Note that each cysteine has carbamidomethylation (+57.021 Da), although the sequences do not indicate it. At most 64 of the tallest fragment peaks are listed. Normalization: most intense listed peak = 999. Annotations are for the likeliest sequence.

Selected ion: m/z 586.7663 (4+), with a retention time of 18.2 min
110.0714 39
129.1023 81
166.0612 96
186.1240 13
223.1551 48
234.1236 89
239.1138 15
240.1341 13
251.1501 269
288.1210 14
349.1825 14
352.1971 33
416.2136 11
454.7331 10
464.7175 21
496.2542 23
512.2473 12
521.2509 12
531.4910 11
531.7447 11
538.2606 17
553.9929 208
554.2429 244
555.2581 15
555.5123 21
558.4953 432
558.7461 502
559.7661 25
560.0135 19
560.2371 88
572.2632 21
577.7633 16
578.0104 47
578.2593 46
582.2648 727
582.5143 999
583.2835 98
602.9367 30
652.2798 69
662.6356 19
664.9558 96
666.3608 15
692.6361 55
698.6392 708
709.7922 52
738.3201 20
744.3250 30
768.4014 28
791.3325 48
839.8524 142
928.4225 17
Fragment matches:
mz,ion
349.1825,y3
496.2542,y4
583.2835,y5
768.4014,y7
928.4225,y8
464.7175,y8(2+)
572.2632,y10(2+)
652.2798,y11(2+)
709.7922,y12(2+)
791.3325,y13(2+)
839.8524,y14(2+)
560.2371,y14(3+)
602.9367,y15(3+)
664.9558,y17(3+)
698.6392,y18(3+)
744.3250,y19(3+)
558.4953,y19(4+)
251.1501,b2
352.1971,b3
538.2606,b5
666.3608,b6
521.2509,b9(2+)
454.7331,b8-H2O(2+)
512.2473,b9-H2O(2+)
223.1551,a2
582.2648,p-H2O(4+)
582.5143,p-NH3(4+)
186.1240,internal GK
239.1138,internal HT
288.1210,internal TGE
416.2136,internal TGEK
110.0714,imm H
558.7461,y19(4+) 13C
Hits: {"IHTGEKPYDCSQCGKSFSSR": 0.99}
Modified residues: only the fixed ones
Chemical formula: C97H150N30O34S2
Explained intensity: 82%
Cleavages seen: 14 of 19
Neutral mass: 2343.036 Da

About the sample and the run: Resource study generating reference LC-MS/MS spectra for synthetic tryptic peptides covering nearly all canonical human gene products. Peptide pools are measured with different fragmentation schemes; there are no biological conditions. Experimental condition: run type: standard. The fragments were produced by HCD. Sample: chemically synthesised peptides.